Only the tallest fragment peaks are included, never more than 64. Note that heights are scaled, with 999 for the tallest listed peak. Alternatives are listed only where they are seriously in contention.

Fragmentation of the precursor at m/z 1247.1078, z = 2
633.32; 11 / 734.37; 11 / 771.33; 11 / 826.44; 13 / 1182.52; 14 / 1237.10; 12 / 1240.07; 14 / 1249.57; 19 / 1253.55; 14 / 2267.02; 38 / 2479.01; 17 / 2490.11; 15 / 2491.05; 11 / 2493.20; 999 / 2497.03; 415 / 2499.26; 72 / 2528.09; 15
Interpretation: ILGPNSMLSVLDAPESC(+57.02)GYSLNR
Probability: 60%
Runners-up: none
Precursor neutral mass: 2492.201 Da
What each peak is:
* 826.44 = b8+
* 1182.52 = y10+
* 1253.55 = y11+
* 2267.02 = y21+
* 2493.20 = precursor+

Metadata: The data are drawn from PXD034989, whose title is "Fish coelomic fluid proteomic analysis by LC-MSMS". The digesting enzyme was trypsin. The data come from timsTOF Pro.